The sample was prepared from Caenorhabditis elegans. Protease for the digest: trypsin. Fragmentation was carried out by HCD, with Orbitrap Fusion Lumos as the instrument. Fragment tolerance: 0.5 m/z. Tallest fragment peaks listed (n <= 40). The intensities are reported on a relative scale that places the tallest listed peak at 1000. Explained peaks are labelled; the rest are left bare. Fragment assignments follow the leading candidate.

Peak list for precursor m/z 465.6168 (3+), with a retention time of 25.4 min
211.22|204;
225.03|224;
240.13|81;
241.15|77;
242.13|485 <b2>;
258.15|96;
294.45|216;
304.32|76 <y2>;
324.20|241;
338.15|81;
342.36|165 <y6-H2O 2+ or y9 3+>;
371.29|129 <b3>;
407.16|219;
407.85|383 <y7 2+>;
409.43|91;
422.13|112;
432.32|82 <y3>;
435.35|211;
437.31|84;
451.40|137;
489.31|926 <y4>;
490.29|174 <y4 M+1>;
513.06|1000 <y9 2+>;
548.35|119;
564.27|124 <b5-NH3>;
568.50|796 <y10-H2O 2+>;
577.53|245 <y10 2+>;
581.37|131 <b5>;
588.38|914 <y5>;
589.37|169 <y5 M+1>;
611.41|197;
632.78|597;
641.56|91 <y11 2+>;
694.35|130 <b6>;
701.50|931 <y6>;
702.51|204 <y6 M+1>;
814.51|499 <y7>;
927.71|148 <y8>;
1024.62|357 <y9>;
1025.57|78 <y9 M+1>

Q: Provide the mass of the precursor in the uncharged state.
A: The neutral mass is 1393.829 Da, from (m/z − 1.00728) × 3.

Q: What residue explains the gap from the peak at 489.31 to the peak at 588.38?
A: Subtraction gives 99.07, which matches the residue mass of valine (V) (99.07).

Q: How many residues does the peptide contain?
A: Residues: 12.

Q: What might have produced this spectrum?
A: {"LQEPLLLVGKER": "confident"}

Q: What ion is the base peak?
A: Ion: y9 2+. m/z: 513.06. Corresponds to the last 9 residues (PLLLVGKER), charge 2+.

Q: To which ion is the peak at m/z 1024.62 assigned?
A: The peak at m/z 1024.62 is y9: the last 9 residues (PLLLVGKER), charge 1+.

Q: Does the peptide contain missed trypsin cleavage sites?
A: Number missed: 1, directly after K10.